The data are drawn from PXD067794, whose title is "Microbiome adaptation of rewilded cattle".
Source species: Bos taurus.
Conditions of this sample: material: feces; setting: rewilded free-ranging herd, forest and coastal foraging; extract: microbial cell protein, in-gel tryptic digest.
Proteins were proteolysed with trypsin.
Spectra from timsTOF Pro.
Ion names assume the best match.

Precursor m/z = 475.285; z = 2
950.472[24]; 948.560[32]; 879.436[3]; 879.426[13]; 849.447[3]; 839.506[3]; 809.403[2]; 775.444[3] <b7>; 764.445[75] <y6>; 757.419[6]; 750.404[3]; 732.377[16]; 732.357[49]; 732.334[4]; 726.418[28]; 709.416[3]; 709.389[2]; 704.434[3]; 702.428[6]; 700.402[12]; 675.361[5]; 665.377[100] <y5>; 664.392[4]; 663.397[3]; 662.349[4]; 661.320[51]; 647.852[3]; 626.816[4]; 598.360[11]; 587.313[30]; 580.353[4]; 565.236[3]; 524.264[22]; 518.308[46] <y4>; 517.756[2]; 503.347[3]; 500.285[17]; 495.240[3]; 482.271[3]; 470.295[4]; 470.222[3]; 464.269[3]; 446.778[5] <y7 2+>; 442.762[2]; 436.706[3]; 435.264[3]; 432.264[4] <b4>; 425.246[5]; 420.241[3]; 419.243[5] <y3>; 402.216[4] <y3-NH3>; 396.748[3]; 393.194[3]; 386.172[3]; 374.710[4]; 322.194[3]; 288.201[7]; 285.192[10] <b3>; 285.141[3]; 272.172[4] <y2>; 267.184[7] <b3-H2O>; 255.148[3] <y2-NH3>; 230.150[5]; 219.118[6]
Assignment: GKVFVFPR (confidence 0.99)
Calculated monoisotopic mass: 948.5545 Da
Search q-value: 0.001
Protein: Serum amyloid P-component (APCS, Q3T004)
Order taken from the database: none